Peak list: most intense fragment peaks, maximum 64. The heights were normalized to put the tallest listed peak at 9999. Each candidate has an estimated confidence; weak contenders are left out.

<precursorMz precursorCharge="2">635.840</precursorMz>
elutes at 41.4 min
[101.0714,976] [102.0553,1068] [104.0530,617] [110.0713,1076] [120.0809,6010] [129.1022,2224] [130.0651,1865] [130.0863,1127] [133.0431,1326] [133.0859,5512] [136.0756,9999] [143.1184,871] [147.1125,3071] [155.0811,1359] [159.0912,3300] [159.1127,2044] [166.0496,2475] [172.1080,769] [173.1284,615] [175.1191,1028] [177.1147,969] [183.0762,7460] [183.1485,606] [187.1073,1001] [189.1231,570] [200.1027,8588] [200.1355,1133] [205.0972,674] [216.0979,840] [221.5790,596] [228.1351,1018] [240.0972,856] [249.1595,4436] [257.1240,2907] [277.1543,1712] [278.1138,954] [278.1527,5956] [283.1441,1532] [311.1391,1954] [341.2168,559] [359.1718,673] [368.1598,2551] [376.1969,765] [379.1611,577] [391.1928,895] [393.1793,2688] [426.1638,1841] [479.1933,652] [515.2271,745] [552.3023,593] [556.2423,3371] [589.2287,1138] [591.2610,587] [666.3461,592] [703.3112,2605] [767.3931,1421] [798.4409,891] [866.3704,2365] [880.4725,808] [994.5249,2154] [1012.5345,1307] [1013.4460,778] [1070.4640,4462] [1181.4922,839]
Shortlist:
1) IYNLTNYLEK	0.99
Elemental formula: C59H91N13O18; Calculated monoisotopic mass: 1269.6605 Da; Backbone bonds with an ion: 6 of 9; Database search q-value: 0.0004; Neutral mass: 1269.665 Da; Residues the ladder does not order: I1-Y2, Y7-E9
Assigned peaks:
147.1125	y1
552.3023	y4
666.3461	y5
767.3931	y6
880.4725	y7
994.5249	y8
277.1543	b2
391.1928	b3
129.1022	y1-H2O
130.0863	y1-NH3
249.1595	a2
379.1611	TNY internal
102.0553	imm E
136.0756	imm Y
Probable second peptide in the scan: AQGFYFYDMK (2+), giving b2 200.1027, b3 257.1240, y2 278.1527, y3 393.1793, y4 556.2423, y5 703.3112, y6 866.3704, y7 1013.4460, y8 1070.4640

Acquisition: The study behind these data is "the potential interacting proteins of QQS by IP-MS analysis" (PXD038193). This one is from Arabidopsis thaliana. Anthers at flower stages 12-15 were collected; proteins were immunoprecipitated via the FLAG or GFP tag and analysed by LC-MS/MS on an LTQ instrument. Sample details: material: anthers; time: flower stage 12-15; genotype: wild type; extract: anti-FLAG immunoprecipitation. Proteolysis: trypsin. Spectra were recorded on LTQ using HCD fragmentation.